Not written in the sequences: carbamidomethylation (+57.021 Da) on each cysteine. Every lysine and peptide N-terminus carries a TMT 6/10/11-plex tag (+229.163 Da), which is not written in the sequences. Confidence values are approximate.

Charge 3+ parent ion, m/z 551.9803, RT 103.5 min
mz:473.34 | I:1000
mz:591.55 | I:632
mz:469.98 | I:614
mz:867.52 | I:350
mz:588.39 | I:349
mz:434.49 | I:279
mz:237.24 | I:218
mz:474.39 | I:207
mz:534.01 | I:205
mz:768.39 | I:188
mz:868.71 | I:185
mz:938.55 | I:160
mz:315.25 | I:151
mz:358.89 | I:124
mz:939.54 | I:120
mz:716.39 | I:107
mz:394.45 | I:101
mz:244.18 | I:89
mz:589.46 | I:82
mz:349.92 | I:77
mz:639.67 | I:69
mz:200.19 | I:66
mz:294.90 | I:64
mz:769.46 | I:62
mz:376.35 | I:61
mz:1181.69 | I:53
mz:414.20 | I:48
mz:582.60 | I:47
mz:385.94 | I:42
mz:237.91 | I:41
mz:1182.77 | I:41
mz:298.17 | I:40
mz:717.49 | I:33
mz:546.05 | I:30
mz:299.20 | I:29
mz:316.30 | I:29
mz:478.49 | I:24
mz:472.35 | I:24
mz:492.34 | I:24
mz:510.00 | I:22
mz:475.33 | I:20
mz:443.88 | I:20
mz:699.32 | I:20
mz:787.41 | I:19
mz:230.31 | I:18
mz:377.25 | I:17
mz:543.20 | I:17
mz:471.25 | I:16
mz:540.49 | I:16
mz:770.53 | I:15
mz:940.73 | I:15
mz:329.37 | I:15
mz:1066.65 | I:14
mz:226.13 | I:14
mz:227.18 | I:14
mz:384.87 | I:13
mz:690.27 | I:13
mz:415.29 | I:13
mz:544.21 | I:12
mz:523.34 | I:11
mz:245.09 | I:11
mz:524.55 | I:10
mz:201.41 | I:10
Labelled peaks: 237.24 -> y2 2+; 294.90 -> y3 2+; 358.89 -> y4 2+; 376.35 -> y1; 377.25 -> y1 isotope; 394.45 -> y5 2+; 434.49 -> b5 2+; 443.88 -> y6 2+; 469.98 -> b6 2+; 473.34 -> y2; 474.39 -> y2 isotope; 492.34 -> b2; 534.01 -> b7 2+; 546.05 -> precursor-H2O 3+; 588.39 -> y3; 589.46 -> y3 isotope; 591.55 -> b8 2+; 716.39 -> y4; 717.49 -> y4 isotope; 768.39 -> b4; 867.52 -> b5; 868.71 -> b5 isotope; 938.55 -> b6; 939.54 -> b6 isotope; 1066.65 -> b7; 1181.69 -> b8; 1182.77 -> b8 isotope
Best hit: VYFEVAQDPK
Estimated confidence: confident, 99%
Runners-up: none in contention
Modified residues: only the fixed ones | Elemental formula: C72[13C]8H122N14[15N]2O21 | Calculated mass: 1652.9180 Da | Precursor mass error: +0.7 ppm | Matched intensity: 82% | Bonds covered: 7 of 9 | Source protein: GMP phosphodiesterase delta subunit domain-containing protein (PAPYR_3883, A0ABQ8UPE2) | Protein positions: 78-87 | Protein's organism: Paratrimastix pyriformis | Order not shown by the fragments: V1-Y2, F3-E4

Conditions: Sample species: Paratrimastix pyriformis. Recorded for this sample: material: cells; tmt channels: differential centrifugation subcellular fractions (LOPIT). Enzyme used for proteolysis: trypsin. Recorded with CID fragmentation (instrument: Orbitrap Fusion). Fragment m/z values are accurate only to about 0.5.